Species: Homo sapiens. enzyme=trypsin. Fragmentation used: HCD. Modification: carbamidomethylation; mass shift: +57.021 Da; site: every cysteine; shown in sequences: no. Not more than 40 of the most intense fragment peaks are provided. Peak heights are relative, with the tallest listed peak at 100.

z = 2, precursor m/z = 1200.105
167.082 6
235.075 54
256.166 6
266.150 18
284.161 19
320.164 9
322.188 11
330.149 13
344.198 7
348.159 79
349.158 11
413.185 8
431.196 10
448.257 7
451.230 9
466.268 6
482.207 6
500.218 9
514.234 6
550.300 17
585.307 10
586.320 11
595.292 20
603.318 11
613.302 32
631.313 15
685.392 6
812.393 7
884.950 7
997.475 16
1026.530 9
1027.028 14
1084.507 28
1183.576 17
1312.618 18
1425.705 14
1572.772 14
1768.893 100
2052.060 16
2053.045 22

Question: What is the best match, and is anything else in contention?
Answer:
* M[+15.9949]SLPSVPVFLEVSGQFDVEFR (confidence 99%)

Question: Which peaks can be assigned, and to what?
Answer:
235.075,b2
284.161,b3-CH4SO
320.164,a3
322.188,y2
330.149,b3-H2O
344.198,int. PVF
348.159,b3
451.230,y3
514.234,b5-H2O
550.300,y4
586.320,int. PVFLE
603.318,a6
613.302,b6-H2O
631.313,b6
685.392,int. PVFLEV
812.393,y6
884.950,y15++
997.475,y8
1026.530,y18++
1027.028,y18++ isotope
1084.507,y9
1183.576,y10
1312.618,y11
1425.705,y12
1572.772,y13
1768.893,y15
2052.060,y18